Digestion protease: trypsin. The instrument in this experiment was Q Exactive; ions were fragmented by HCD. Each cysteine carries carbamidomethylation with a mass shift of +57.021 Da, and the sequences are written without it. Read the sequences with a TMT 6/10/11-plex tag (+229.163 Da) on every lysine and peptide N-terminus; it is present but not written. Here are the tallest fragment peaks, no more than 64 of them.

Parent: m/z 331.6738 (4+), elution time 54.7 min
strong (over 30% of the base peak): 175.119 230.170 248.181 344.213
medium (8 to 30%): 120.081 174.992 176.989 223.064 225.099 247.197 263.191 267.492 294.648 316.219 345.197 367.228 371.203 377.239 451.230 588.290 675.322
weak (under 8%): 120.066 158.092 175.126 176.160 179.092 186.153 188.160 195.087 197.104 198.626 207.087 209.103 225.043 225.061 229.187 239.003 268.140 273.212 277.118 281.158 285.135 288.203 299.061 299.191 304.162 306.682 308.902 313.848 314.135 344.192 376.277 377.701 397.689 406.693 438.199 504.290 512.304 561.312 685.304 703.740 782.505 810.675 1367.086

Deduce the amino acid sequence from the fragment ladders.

Precursor m/z 331.6738, charge 4+, neutral mass 1322.666 Da.

y-ion series, C-terminus onward, starting at 19.018 (water plus a proton):
y1 175.119: +156.101 = R
y2 304.162: +129.043 = E
y3 451.230: +147.068 = F
y4 588.290: +137.060 = H
y5 675.322: +87.032 = S
Delta mass, final y ion to intact peptide (MH+): 648.35 = a stretch of undetermined residues

Series: b; read from: N-terminus; start: a proton (1.007):
b1 344.213: +343.206 = N with the terminal +229.16
b3 512.304: +168.091 = a gap that could be A + P

Given the precursor mass, the b ion at 512.304 and the y ion at 675.322 break bonds that are 137.05 apart: H

These steps get as far as N[168.091]HSHFER, leaving the gaps open.

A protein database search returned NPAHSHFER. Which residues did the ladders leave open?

PA weighs 168.090, for the gap of 168.091.
Peptide mass: 1322.668 Da (calculated).

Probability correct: 0.99
Identified fragments:
120.081 imm. F
158.092 y1-NH3
175.119 y1
197.104 internal HS-CO
207.087 internal HS-H2O
209.103 internal AH
225.099 internal HS
230.170 tag ion
277.118 internal FE
285.135 internal HF
294.648 y4++
304.162 y2
316.219 a1
344.213 b1
397.689 y6-H2O++
406.693 y6++
451.230 y3
512.304 b3
588.290 y4
675.322 y5